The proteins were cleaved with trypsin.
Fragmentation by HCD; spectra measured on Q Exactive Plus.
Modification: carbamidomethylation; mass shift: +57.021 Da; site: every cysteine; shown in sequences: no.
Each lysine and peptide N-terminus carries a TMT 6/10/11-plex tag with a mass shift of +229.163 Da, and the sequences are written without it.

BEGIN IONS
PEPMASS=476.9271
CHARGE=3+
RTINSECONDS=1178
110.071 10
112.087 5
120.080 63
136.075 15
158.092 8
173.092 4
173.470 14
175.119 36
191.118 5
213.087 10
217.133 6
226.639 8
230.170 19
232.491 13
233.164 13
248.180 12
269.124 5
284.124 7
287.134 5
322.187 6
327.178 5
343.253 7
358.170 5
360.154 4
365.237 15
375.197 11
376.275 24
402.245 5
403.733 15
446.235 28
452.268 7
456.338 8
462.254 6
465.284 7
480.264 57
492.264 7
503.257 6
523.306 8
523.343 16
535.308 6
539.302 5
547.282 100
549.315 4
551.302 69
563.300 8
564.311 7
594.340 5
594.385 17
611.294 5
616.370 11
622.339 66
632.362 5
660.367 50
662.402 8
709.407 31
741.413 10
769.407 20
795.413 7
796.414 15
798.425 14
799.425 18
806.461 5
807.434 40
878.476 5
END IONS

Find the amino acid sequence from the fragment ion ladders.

The 3+ precursor at m/z 476.9271 corresponds to a neutral mass of 1427.759 Da.

y ions: C-terminus first, starting mass water plus a proton (19.018):
y1 175.119: +156.101 = R
y3 375.197: +200.078 = a gap consistent with A + E
y4 446.235: +71.038 = A
y5 547.282: +101.047 = T
y6 660.367: +113.085 = L/I
y7 807.434: +147.067 = F
y8 878.476: +71.042 = A
MH+ - last y ion: 550.29 = an open gap

b ions: N-terminus first, starting mass one proton (1.007):
b2 480.264: +479.257 = a gap consistent with S + Y, after taking off the terminal +229.16
b3 551.302: +71.038 = A
b4 622.339: +71.037 = A
b5 769.407: +147.068 = F

Combined: <479.257>AAFLTA<200.078>R. These steps give only the mass of each gap. L = Leu or Ile.

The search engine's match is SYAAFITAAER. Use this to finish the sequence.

479.257 = (tmt)-SY (calculated 479.258)
200.078 = AE (calculated 200.080)
Peptide mass: 1427.761 Da (calculated).

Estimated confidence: 99%
Ions assigned:
ion	m/z
y1	175.12
y3	375.20
y4	446.24
y5	547.28
y6	660.37
y7	807.43
y8	878.48
b2	480.26
b3	551.30
b4	622.34
b5	769.41
y1-17	158.09
y2-17	287.13
y3-17	358.17
b2-18	462.25
a2	452.27
a3	523.31
a4	594.34
a5	741.41
TA internal	173.09
R-17 immonium	112.09
F immonium	120.08
Y immonium	136.08
tag ion	230.17